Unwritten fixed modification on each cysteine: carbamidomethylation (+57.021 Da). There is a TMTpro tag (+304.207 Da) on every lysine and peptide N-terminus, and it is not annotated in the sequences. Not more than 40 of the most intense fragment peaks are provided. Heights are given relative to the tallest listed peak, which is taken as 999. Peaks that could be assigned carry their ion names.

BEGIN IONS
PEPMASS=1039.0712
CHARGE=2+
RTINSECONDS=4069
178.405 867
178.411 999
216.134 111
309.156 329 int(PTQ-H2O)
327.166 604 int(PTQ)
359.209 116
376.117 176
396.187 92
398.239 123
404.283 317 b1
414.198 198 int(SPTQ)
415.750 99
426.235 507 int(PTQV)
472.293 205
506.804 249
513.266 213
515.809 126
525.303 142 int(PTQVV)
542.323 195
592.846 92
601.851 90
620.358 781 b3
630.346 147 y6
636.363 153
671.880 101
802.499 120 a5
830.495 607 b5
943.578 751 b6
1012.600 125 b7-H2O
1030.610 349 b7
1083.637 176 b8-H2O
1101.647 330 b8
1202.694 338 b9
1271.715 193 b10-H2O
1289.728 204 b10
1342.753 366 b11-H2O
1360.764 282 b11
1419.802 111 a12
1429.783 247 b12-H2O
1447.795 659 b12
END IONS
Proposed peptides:
  VSEPLLSATSASPTQVVS - 0.99
Termini: one end was not made by the enzyme

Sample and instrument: organism=Homo sapiens. Sample details: strain: HCT116; material: cell lysate; extract: soluble fraction after 48-58 °C heat gradient; multiplexed treatments: water control, O-acetyl-ADP-ribose, ADP-ribose, nicotinamide, NAD, AMP (1 mM each). enzyme=trypsin. Acquisition details: instrument Orbitrap Fusion Lumos, fragmentation HCD.